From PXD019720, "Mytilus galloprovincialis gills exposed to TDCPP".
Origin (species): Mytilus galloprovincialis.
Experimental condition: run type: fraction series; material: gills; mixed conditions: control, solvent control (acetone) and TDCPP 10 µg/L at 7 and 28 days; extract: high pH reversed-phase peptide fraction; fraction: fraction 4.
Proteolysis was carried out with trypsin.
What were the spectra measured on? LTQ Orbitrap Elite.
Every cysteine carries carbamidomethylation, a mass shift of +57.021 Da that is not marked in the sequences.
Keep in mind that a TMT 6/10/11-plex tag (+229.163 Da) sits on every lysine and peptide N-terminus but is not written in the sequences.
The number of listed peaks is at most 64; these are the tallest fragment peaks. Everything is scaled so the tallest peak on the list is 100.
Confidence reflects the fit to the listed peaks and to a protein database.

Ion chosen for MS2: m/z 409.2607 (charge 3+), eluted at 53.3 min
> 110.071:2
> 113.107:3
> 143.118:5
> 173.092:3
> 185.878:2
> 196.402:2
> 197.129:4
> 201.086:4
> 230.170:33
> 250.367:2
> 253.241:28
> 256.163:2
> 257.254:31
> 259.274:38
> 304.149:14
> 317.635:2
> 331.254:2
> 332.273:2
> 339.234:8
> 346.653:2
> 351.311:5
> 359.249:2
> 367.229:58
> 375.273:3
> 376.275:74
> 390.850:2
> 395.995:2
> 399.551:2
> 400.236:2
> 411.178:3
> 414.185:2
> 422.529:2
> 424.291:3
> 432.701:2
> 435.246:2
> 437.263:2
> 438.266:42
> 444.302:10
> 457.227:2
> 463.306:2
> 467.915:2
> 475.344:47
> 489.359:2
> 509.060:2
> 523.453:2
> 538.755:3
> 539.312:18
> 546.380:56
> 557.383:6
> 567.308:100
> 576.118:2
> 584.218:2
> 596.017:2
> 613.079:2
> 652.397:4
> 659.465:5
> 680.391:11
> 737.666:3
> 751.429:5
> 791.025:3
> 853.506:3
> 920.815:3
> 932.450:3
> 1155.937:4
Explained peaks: 376.275 -> y1, 475.344 -> y2, 546.380 -> y3, 659.465 -> y4, 367.229 -> b1, 438.266 -> b2, 567.308 -> b3, 680.391 -> b4, 751.429 -> b5, 359.249 -> y1-NH3, 339.234 -> a1, 539.312 -> a3, 652.397 -> a4, 173.092 -> int. AE-CO, 201.086 -> int. AE, 110.071 -> imm(H), 230.170 -> cleaved tag
Rank 1: HAEIAVK 0.99
Modifications: only the fixed ones
Explained intensity: 67%
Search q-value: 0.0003
Order not fixed by the main ion series: none